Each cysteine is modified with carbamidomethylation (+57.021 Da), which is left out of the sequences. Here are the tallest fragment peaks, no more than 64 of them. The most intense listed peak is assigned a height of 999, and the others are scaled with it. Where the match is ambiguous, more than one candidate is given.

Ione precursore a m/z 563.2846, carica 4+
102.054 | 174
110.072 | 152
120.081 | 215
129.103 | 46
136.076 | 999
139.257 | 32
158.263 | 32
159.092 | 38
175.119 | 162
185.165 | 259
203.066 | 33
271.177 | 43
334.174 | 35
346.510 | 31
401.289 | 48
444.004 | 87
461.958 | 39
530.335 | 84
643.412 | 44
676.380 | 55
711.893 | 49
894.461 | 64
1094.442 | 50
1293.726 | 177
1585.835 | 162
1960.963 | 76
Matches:
* EGLYSDYEHRDELLELIR (0.99)
PTMs: none
Precursor error: +5.7 ppm
Explained intensity: 71%
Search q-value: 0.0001
Residues the ladder does not order: E1-Y4, S5-D6, R10-L13
Assigned peaks:
102.054 | 174 <a1>
110.072 | 152 <immonium H>
120.081 | 215 <?>
129.103 | 46 <?>
136.076 | 999 <immonium Y>
139.257 | 32 <?>
158.263 | 32 <?>
159.092 | 38 <?>
175.119 | 162 <y1>
185.165 | 259 <?>
203.066 | 33 <SD internal>
271.177 | 43 <y2-NH3>
334.174 | 35 <GLY internal>
346.510 | 31 <?>
401.289 | 48 <y3>
444.004 | 87 <?>
461.958 | 39 <?>
530.335 | 84 <y4>
643.412 | 44 <y5>
676.380 | 55 <?>
711.893 | 49 <y11²⁺>
894.461 | 64 <y14²⁺>
1094.442 | 50 <b9>
1293.726 | 177 <y10>
1585.835 | 162 <y12>
1960.963 | 76 <?>

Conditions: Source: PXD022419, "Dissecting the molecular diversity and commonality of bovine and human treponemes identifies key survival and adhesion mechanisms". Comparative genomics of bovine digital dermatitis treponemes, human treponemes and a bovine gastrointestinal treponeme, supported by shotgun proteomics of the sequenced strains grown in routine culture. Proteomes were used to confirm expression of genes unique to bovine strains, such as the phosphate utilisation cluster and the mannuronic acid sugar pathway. Conditions of this sample: material: cell pellet. Proteolytic enzyme: trypsin. Instrument for these spectra: Q Exactive.